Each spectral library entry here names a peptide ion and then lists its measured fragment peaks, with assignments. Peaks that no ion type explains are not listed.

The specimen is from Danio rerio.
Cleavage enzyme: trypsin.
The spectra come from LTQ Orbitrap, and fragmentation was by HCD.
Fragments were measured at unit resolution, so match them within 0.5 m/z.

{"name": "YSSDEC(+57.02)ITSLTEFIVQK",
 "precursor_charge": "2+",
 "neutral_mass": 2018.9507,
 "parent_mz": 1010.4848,
 "msms": [[258.1, 27, "y2-NH3"], [275.2, 40, "y2"], [356.1, 18, "y3-H2O"], [374.2, 44, "y3"], [435.0, 17, "b4-H2O"], [634.4, 21, "y5"], [763.5, 24, "y6"], [827.3, 16, "a7"], [864.4, 50, "y7"], [865.4, 17, "y7 isotope"], [977.6, 19, "y8"], [1064.5, 40, "y9"], [1065.6, 19, "y9 isotope"], [1165.6, 100, "y10"], [1166.6, 64, "y10 isotope"], [1278.7, 38, "y11"], [1279.7, 25, "y11 isotope"], [1438.8, 45, "y12"], [1439.7, 23, "y12 isotope"]]}
Estimated confidence: 99%

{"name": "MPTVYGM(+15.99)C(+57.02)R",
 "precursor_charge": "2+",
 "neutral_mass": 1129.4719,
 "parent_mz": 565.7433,
 "msms": [[175.2, 10, "y1"], [201.2, 26, "a2"], [229.1, 17, "b2"], [312.2, 23, "b3-H2O"], [330.2, 24, "b3"], [401.2, 13, "y6++ or a4"], [411.3, 14, "b4-H2O"], [500.3, 100, "y8++"], [539.2, 40, "y4"], [556.8, 23, "precursor-H2O++"], [702.3, 97, "y5"], [703.2, 27, "y5 isotope"], [801.3, 49, "y6"], [802.4, 20, "y6 isotope"], [902.4, 68, "y7"], [903.3, 28, "y7 isotope"], [999.4, 30, "y8"], [1000.4, 14, "y8 isotope"]]}
Estimated confidence: 99%

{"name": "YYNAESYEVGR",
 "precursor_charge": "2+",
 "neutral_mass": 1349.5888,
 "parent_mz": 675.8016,
 "msms": [[157.1, 28, "y1-H2O"], [175.1, 32, "y1"], [299.2, 88, "a2"], [327.1, 24, "b2"], [331.1, 18, "y3"], [441.2, 18, "b3"], [623.3, 26, "y5"], [710.4, 38, "y6"], [839.3, 57, "y7"], [840.3, 28, "y7 isotope"], [910.4, 46, "y8"], [911.5, 24, "y8 isotope"], [1002.3, 26, "b8-H2O"], [1024.4, 100, "y9"], [1025.3, 21, "y9 isotope"]]}
Estimated confidence: 99%

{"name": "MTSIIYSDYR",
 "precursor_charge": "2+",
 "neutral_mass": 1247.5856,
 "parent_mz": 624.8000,
 "msms": [[136.2, 26, "imm(Y)"], [205.1, 31, "a2"], [215.2, 27, "b2-H2O"], [233.1, 54, "b2"], [338.2, 73, "y2"], [415.2, 25, "b4-H2O"], [540.3, 31, "y4"], [703.3, 94, "y5"], [704.3, 37, "y5 isotope"], [816.3, 100, "y6"], [817.3, 40, "y6 isotope"], [929.4, 29, "y7"], [1016.5, 98, "y8"], [1017.5, 37, "y8 isotope"], [1117.6, 32, "y9"]]}
Estimated confidence: 99%

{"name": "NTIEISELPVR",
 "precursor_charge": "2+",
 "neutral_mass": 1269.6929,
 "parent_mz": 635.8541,
 "msms": [[175.2, 12, "y1"], [188.1, 20, "a2"], [198.1, 22, "b2-H2O"], [216.1, 32, "b2"], [311.2, 15, "b3-H2O"], [329.3, 14, "b3"], [354.3, 8, "y3-NH3"], [371.3, 21, "y3"], [440.1, 6, "b4-H2O"], [441.1, 6, "b4-NH3"], [458.3, 16, "b4"], [484.2, 21, "y4"], [485.3, 6, "y4 isotope"], [613.4, 18, "y5"], [700.3, 64, "y6"], [701.3, 15, "y6 isotope"], [813.5, 59, "y7"], [814.4, 16, "y7 isotope"], [924.6, 7, "y8-H2O"], [942.5, 100, "y8"], [943.5, 36, "y8 isotope"], [1055.6, 37, "y9"], [1056.6, 22, "y9 isotope"]]}
Estimated confidence: 99%